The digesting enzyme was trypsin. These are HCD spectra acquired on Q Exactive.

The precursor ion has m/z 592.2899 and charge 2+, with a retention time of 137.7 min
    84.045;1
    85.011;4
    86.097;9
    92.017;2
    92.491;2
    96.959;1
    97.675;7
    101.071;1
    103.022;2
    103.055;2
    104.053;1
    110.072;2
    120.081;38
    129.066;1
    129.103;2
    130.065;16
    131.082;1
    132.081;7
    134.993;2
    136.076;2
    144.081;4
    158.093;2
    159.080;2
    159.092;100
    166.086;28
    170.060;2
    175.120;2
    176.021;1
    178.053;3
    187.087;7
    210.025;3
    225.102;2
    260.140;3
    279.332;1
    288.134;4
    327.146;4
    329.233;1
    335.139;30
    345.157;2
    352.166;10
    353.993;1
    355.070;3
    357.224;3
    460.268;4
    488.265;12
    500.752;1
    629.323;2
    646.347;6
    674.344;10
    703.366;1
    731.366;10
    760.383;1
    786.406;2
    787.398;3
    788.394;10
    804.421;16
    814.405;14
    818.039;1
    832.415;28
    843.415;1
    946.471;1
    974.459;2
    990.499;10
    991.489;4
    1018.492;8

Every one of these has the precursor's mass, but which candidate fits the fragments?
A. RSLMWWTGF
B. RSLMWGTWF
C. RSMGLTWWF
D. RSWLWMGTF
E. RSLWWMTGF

RSLMWGTWF, listed as B.

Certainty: near certain
Fragment matches: 86.097 (Imm-L/I) | 104.053 (Imm-M) | 120.081 (Imm-F) | 159.092 (Imm-W) | 166.086 (y1+) | 260.140 (int. TW-CO) | 288.134 (int. TW) | 327.146 (int. WGT-H2O) | 329.233 (a3+) | 345.157 (int. WGT) | 352.166 (y2+) | 357.224 (b3+) | 460.268 (a4+) | 488.265 (b4+) | 646.347 (a5+) | 674.344 (b5+) | 703.366 (a6+) | 731.366 (b6+) | 804.421 (a7+) | 814.405 (b7-H2O+) | 832.415 (b7+) | 990.499 (a8+) | 1018.492 (b8+)